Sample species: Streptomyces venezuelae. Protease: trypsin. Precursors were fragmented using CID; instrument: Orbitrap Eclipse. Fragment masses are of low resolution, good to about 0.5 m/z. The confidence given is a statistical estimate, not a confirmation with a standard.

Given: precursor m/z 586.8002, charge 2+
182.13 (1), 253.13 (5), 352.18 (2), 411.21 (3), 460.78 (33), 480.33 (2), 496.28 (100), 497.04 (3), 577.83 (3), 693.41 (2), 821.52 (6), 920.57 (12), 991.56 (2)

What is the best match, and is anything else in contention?
* [TMTpro]-C[Carbamidomethyl]EVQVAY | secure, 99%

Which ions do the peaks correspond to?
182.13 y1+ | 253.13 y2+ | 352.18 y3+ | 480.33 y4+ | 577.83 precursor-H2O++ | 693.41 b3+ | 821.52 b4+ | 920.57 b5+ | 991.56 b6+

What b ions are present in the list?
b3, b4, b5 and b6.

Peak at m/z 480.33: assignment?
m/z 480.33 represents y4+, namely the last 4 residues (QVAY), charge 1+.